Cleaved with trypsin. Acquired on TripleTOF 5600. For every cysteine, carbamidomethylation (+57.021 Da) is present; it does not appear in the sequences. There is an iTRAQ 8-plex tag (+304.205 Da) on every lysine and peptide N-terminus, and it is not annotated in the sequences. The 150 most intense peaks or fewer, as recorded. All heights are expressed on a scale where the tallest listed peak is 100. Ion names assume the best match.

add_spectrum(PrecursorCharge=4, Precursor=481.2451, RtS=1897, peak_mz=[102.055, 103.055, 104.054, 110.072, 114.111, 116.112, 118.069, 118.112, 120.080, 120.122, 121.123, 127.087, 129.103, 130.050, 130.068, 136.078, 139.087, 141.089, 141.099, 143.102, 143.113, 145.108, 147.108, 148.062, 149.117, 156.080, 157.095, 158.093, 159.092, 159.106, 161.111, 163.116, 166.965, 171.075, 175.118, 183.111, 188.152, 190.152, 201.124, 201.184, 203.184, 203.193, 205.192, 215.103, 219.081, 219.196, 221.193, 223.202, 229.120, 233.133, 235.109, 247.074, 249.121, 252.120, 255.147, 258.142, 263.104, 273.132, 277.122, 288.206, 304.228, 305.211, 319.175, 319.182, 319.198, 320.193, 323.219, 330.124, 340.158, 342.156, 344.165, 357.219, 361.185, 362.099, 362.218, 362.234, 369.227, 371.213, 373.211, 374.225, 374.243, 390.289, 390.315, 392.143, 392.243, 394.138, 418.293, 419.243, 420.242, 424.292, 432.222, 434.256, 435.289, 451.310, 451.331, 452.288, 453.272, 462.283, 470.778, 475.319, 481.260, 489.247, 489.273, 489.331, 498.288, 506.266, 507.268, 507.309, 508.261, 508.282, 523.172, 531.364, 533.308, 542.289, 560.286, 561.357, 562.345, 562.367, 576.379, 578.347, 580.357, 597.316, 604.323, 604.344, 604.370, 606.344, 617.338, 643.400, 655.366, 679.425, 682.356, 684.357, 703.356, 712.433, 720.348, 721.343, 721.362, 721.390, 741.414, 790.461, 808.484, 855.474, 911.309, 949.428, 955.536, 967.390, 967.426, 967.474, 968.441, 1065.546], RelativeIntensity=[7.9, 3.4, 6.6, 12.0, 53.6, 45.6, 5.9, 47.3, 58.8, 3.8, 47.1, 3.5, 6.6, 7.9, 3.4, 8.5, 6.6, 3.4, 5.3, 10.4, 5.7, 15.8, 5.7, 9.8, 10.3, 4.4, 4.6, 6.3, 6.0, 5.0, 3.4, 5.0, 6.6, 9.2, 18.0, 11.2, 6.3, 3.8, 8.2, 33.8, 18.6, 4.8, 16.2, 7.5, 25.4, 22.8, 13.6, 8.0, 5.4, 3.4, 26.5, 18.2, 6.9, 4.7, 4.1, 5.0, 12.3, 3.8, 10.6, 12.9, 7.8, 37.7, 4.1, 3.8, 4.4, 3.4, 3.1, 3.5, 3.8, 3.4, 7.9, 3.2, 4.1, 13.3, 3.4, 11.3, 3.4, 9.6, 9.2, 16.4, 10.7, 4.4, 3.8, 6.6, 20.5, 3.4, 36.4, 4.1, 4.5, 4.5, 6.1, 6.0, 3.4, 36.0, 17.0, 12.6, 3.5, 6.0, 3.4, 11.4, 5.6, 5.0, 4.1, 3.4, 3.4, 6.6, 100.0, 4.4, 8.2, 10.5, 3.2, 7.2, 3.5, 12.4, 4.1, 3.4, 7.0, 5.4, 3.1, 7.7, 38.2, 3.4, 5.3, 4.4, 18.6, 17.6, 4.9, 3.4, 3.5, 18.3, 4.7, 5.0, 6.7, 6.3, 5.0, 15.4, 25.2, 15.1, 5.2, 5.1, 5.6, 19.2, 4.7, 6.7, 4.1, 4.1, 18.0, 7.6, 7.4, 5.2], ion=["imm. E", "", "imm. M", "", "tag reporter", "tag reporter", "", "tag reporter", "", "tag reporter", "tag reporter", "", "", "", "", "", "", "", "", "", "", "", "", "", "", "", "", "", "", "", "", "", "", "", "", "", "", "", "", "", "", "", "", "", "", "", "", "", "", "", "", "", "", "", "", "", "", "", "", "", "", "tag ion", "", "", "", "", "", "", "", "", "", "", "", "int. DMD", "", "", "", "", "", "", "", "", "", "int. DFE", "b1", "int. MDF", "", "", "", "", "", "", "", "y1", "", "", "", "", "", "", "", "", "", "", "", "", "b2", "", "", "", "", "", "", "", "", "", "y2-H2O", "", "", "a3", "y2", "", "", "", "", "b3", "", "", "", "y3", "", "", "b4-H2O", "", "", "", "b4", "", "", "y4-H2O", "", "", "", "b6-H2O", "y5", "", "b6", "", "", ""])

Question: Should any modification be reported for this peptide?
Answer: No reportable modification.

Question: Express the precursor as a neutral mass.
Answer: Neutral mass = 4 × (m/z − 1.00728) = 1920.951 Da.

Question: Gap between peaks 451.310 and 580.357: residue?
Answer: The residue mass of glutamate (E) is 129.043, which matches the gap of 129.047.

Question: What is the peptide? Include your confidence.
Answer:
1. SDVDMDFEVEK (confidence 0.99)

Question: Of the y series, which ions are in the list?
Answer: y1, y2, y3 and y5.